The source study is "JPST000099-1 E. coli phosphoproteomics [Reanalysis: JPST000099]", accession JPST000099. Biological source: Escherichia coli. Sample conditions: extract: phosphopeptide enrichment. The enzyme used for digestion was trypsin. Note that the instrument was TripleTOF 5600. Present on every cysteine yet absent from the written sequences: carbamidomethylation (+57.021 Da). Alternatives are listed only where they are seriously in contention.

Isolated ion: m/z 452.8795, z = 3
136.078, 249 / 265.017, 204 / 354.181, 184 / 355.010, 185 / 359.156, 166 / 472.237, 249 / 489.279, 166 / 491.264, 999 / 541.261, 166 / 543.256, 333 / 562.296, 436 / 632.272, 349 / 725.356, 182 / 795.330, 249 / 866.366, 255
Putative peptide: KDDICYATTNR
Confidence in the match: firm
Calculated mass: 1355.6140 Da
Matched intensity: 76%
Bonds covered: 5 of 10
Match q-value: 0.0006
Protein: 4-hydroxy-3-methylbut-2-enyl diphosphate reductase (ispH, P62625)
Species: Escherichia coli
Observed mass: 1355.617 Da
Residues the ladder does not order: K1-D3, T8-R11
Peak identities:
136.078, 249 = imm Y / 265.017, 204 = unknown / 354.181, 184 = y6-H2O²⁺ / 355.010, 185 = unknown / 359.156, 166 = b3 / 472.237, 249 = b4 / 489.279, 166 = unknown / 491.264, 999 = y4 / 541.261, 166 = unknown / 543.256, 333 = unknown / 562.296, 436 = y5 / 632.272, 349 = b5 / 725.356, 182 = y6 / 795.330, 249 = b6 / 866.366, 255 = b7